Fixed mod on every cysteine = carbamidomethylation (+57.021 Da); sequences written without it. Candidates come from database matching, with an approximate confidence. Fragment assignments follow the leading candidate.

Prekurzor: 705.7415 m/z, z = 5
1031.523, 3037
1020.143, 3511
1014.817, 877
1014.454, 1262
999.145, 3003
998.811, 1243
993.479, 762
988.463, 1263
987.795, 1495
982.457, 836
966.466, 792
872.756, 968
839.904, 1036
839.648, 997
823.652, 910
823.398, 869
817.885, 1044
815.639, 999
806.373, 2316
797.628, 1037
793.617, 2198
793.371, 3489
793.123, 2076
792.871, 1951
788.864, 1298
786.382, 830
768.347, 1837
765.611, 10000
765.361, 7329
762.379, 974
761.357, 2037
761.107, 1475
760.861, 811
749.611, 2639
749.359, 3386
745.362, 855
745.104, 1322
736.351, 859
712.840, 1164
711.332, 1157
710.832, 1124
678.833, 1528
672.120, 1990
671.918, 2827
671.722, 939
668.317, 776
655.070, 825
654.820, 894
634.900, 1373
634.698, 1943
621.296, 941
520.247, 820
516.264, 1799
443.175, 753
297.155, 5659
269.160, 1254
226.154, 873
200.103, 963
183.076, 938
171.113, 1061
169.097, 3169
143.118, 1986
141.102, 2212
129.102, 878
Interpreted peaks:
ion	m/z
y5+	520.247
y6+ +T	621.296
y7+ +Q	749.359
y8+ +G	806.373
y10+ +PK	1031.523
y10++	516.264
y14++	710.832
y15++ +D	768.347
y16++ +V	817.885
y25+++	872.756
y28+++ +SEE	987.795
y29+++ +P	1020.143
y32^5 +PAQ	671.722
b2+ +VA	171.113
y14-CH4SO++	678.833
y15-CH4SO++	736.351
b8-H2O+	762.379
a2+	143.118
int. PAQ	297.155
int. PSEE	443.175
y32^5 13C	671.918
y32^5 13C2	672.120
y14++ 13C	711.332
ID: VAPAQPSEEGPGRKDENKVDGM[Oxidation]NAPKGQTGNSSR (probable, 90%)
Monoisotopic mass: 3523.6710 Da; Mass error: +0.0 ppm; Intensity explained: 37%; From protein: Eukaryotic translation initiation factor 4B (EIF4B, P23588); Residues: 512-545

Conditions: The material is from Homo sapiens. Conditions of this sample: clinical group: histologically normal; time: fetal; material: heart; extract: basic reversed-phase peptide fractionation; method: basic reversed-phase fractionation, LTQ Orbitrap Elite; fraction: 04. The proteins were cleaved with trypsin. For these spectra the fragmentation method was HCD.